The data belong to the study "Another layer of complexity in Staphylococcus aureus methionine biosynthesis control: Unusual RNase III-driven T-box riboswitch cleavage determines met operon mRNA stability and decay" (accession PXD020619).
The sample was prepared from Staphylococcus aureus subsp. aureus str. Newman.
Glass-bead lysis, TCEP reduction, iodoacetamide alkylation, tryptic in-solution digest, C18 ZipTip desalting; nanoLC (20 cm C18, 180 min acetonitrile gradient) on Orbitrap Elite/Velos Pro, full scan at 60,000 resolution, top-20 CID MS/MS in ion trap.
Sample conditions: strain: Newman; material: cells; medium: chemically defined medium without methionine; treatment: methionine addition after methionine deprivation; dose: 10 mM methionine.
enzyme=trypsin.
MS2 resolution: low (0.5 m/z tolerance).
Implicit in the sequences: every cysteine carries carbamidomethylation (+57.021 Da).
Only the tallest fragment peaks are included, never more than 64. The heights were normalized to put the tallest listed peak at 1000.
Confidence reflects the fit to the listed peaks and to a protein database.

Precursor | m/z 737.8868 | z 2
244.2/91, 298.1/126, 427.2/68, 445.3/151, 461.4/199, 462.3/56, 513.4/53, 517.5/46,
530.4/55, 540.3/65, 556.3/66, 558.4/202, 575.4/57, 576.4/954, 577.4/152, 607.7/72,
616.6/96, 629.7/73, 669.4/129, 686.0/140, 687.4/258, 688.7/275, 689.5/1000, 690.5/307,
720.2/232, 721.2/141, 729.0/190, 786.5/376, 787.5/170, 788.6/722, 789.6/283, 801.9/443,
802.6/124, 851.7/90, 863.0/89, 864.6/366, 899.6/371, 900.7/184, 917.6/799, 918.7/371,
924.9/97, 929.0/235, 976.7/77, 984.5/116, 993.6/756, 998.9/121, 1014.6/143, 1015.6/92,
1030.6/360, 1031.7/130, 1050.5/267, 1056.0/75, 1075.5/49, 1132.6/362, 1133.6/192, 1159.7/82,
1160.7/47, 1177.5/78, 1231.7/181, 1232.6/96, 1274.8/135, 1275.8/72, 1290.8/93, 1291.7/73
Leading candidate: LSDELEVLDYIR(+10), 0.99
Modified residues: a heavy SILAC label on R12
Share of listed intensity explained: 62%
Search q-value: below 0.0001
Measured neutral mass: 1473.759 Da
Ion assignments: b_3-H2O 298.1, b_4-H2O 427.2, b_4 445.3, y_3 461.4, y_3 iso1 462.3, a_5 530.4, b_5-H2O 540.3, b_5 558.4, y_4 576.4, y_4 iso1 577.4, b_6-H2O 669.4, b_6 687.4, y_5 689.5, y_5 iso1 690.5, p-H2O^2 729.0, b_7 786.5, b_7 iso1 787.5, y_6 788.6, y_6 iso1 789.6, b_8 899.6, b_8 iso1 900.7, y_7 917.6, y_7 iso1 918.7, b_9 1014.6, b_9 iso1 1015.6, y_8 1030.6, y_8 iso1 1031.7, y_9 1159.7, y_9 iso1 1160.7, y_10 1274.8, y_10 iso1 1275.8, b_11 1290.8, b_11 iso1 1291.7